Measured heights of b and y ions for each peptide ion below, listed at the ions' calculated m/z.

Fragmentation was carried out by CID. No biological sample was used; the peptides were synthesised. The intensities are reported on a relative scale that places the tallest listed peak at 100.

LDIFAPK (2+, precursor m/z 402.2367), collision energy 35
{147.113, 1}(y1) {229.118, 44}(b2) {231.639, 1}(y4^2) {244.166, 10}(y2) {288.181, 5}(y5^2) {315.203, 17}(y3) {342.202, 11}(b3) {345.695, 1}(y6^2)
{462.271, 45}(y4) {489.271, 3}(b4) {560.308, 4}(b5) {575.355, 100}(y5) {657.361, 1}(b6) {690.382, 26}(y6)

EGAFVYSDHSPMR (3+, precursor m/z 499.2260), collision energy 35
{175.119, 3}(y1) {187.071, 1}(b2) {202.110, 1}(y3^2) {258.108, 2}(b3) {306.159, 1}(y2) {314.155, 11}(y5^2) {371.669, 16}(y6^2) {403.212, 11}(y3)
{405.177, 2}(b4) {415.185, 33}(y7^2) {490.244, 26}(y4) {504.245, 1}(b5) {546.251, 100}(y9^2) {547.233, 21}(b10^2) {619.785, 13}(y10^2) {627.303, 8}(y5)
{655.303, 4}(y11^2) {661.280, 1}(b12^2) {667.309, 1}(b6) {683.814, 1}(y12^2) {742.330, 5}(y6) {754.341, 1}(b7) {829.362, 2}(y7) {869.368, 1}(b8)
{1006.427, 1}(b9) {1093.458, 1}(b10)

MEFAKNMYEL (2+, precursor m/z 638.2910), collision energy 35
{261.090, 36}(b2) {261.145, 36}(y2) {304.149, 1}(b5^2) {361.171, 1}(b6^2) {399.197, 1}(y6^2) {408.159, 13}(b3) {424.208, 11}(y3) {426.691, 1}(b7^2)
{434.715, 1}(y7^2) {479.196, 15}(b4) {508.222, 15}(b8^2) {508.250, 15}(y8^2) {555.248, 6}(y4) {572.744, 95}(b9^2) {572.771, 95}(y9^2) {607.291, 9}(b5)
{669.291, 5}(y5) {721.334, 4}(b6) {797.386, 15}(y6) {852.374, 23}(b7) {868.423, 18}(y7) {1015.438, 100}(b8) {1015.492, 100}(y8) {1144.480, 20}(b9)
{1144.534, 20}(y9)